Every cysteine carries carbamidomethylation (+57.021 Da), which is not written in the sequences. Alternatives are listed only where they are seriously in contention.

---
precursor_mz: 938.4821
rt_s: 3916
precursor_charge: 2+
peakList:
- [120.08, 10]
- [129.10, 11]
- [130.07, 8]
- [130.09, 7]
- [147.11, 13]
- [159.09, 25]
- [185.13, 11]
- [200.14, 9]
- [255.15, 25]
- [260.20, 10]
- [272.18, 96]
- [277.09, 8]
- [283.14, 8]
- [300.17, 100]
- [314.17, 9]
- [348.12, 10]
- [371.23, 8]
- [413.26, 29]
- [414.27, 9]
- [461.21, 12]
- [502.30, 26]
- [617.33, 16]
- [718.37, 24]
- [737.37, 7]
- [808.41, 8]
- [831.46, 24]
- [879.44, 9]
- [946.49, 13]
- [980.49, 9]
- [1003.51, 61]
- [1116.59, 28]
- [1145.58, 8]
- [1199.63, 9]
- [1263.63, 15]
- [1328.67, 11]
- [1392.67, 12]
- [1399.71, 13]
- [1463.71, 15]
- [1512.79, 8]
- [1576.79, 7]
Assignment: WLLAEM[+15.9949]LGDLTDNQLK
Conf.: 99%
PTMs: oxidation on M6; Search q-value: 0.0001; From protein: Eukaryotic translation initiation factor 3 subunit K (Eif3k, Q9DBZ5); Residues: 156-171; Observed mass: 1874.950 Da
Peak annotations:
b(2)	300.17
a(2)	272.18
y(9)	1003.51
b(3)	413.26
y(10)	1116.59
y(4)	502.30
Imm-W	159.09
y(7)	831.46
y(6)	718.37
y(5)	617.33
y(13)	1463.71
y(11)	1263.63
y(8)	946.49
y(13)-CH4SO	1399.71
y(1)	147.11
int. LAEM[+15.9949]	461.21
y(12)	1392.67
int. LA	185.13
y(1)-H2O	129.10
y(12)-CH4SO	1328.67
y(2)	260.20
int. AEM[+15.9949]	348.12
y(11)-CH4SO	1199.63
int. LAE	314.17
y(3)-NH3	371.23
y(14)-CH4SO	1512.79
int. EM[+15.9949]	277.09
y(14)	1576.79
y(1)-NH3	130.09

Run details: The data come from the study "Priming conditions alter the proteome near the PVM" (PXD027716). The sample under study is from Mus musculus. Conditions of this sample: strain: T. gondii ME49 expressing GFP and luciferase; material: bone marrow-derived dendritic cells; treatment: Toxoplasma gondii infection; time: 2 h post-infection. Enzyme used for proteolysis: trypsin. Setup: Q Exactive HF, HCD.